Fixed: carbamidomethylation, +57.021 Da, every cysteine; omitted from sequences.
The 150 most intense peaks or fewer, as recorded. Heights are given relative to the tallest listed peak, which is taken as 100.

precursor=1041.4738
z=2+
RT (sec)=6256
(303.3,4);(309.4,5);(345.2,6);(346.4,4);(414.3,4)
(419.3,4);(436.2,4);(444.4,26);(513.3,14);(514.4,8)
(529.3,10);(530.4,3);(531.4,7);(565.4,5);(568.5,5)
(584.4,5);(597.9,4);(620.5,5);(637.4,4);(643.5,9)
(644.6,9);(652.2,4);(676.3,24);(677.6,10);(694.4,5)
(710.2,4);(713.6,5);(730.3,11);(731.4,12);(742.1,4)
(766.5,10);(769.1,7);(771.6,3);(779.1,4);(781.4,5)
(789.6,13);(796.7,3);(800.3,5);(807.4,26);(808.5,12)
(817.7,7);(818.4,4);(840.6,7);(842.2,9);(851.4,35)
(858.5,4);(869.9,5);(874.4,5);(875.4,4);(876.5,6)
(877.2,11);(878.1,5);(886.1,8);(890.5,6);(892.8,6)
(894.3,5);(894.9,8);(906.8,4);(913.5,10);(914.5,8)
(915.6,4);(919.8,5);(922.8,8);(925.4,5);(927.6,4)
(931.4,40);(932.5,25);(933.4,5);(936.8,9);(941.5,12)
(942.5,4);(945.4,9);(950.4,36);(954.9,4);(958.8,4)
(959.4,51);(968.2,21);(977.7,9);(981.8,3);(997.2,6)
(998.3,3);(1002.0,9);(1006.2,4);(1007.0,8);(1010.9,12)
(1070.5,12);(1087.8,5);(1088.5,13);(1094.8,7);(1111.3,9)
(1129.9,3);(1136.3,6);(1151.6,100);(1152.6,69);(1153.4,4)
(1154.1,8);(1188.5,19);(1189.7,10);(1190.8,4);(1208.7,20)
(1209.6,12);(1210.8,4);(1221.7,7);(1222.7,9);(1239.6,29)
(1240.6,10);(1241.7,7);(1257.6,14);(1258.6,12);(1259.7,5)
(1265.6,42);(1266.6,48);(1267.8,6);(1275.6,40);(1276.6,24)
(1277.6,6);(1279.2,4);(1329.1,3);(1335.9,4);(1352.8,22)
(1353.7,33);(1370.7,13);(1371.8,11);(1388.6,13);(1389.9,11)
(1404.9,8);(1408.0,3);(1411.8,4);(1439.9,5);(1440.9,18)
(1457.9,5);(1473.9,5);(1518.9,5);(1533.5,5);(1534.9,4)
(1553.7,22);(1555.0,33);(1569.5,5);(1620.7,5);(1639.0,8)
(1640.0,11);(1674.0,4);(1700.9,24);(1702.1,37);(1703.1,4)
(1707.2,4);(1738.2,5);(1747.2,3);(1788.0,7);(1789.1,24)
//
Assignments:
1151.6,b10
1152.6,b10 13C
1265.6,b12
1275.6,y12
931.4,y9
807.4,b7
444.4,b4
932.5,y9 13C
676.3,b6-H2O
1700.9,b16
1276.6,y12 13C
1553.7,b15
1352.8,b13
968.2,b18++ or y18-H2O++
1208.7,b11
1188.5,y11
513.3,b5-H2O
1257.6,y12-H2O
1388.6,y13
1370.7,y13-H2O
808.5,b7 13C
1209.6,b11 13C
1070.5,y10-NH3
1371.8,y13-H2O 13C
730.3,y6
1189.7,y11 13C
529.3,y4
531.4,b5
876.5,b8-H2O
345.2,b3
1620.7,y15-H2O
800.3,y7-NH3
874.4,y8
694.4,b6
530.4,y4 13C
Proposed sequence: (+42.01)-SSQVSYLSTRGGSSNFSFE - 99%
PTMs: acetylation on the N-terminus
Molecular formula: C89H132N24O34
Theoretical neutral mass: 2080.9338 Da
Cleavages seen: 12 of 18
Source protein: Threonine synthase (thrc, Q42598)
Protein positions: 2-20
Organism: Schizosaccharomyces pombe
Precursor neutral mass: 2080.933 Da
Order taken from the database: S1-Q3, T9-R10, S14-N15, S17-E19

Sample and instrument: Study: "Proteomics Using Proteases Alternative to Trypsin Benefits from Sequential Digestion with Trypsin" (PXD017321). Origin (species): Schizosaccharomyces pombe OY26. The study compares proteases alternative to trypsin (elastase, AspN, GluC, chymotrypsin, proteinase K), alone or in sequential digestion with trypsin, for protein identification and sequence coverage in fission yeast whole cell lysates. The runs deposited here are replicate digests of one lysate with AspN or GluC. Conditions of this sample: strain: oy26; material: whole cell lysate; extract: in-gel digest with GluC. The proteins had been digested by Glu-C. The measurements used LTQ Orbitrap Elite as the mass spectrometer and CID for fragmentation. Fragment masses are of low resolution, good to about 0.5 m/z.